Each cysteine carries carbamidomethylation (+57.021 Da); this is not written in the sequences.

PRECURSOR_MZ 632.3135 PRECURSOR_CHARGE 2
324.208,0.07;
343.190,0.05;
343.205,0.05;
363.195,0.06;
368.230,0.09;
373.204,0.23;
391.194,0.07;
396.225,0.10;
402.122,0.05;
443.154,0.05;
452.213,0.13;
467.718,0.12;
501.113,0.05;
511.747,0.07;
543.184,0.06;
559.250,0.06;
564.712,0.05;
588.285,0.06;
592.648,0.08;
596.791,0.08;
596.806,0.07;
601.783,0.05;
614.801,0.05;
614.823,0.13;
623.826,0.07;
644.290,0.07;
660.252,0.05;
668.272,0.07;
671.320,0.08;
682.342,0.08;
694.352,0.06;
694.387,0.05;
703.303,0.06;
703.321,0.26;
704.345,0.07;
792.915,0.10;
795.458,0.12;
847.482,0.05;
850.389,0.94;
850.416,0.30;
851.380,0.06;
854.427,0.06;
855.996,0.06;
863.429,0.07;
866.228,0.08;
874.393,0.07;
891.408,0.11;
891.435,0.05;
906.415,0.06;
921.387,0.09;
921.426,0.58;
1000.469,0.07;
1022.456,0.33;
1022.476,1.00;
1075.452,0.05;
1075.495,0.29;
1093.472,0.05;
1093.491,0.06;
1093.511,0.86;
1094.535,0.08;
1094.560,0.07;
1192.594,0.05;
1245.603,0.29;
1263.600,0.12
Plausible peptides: {"AVATAFNDTPEK": "very strong"}
Modified residues: none
Chemical formula: C55H86N14O20
Share of listed intensity explained: 55%
Backbone bonds with an ion: 7 of 11
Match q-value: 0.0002
Source protein: 3-oxoacyl-[acyl-carrier-protein] synthase 2 (fabF, A0A290MI05)
Protein positions: 221-232
Organism: Caulobacter vibrioides
Precursor neutral mass: 1262.612 Da
Annotation:
b4: 343.190
y3: 373.204
int ATAF: 391.194
b5-H2O: 396.225
y8-H2O^2: 452.213
y9^2: 511.747
y11-NH3^2: 588.285
y11^2: 596.791
y6: 703.321
y7: 850.389
b9-NH3: 874.393
b9: 891.408
y8: 921.426
y9: 1022.476
y10-H2O: 1075.495
y10: 1093.511
y11: 1192.594

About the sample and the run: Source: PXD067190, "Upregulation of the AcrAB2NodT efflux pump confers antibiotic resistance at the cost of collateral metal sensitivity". The sample was taken from Caulobacter vibrioides. The study asks what physiological cost comes from constitutive upregulation of the AcrAB2NodT efflux pump in a Caulobacter vibrioides tipR deletion mutant, which is sensitive to copper and other transition metals. Whole-cell proteomes of exponential-phase cultures, treated with copper for one hour, were analysed by LC-MS/MS. Conditions of this sample: material: whole cells (total protein fraction). The peptides result from digestion with trypsin. Recorded on timsTOF Pro.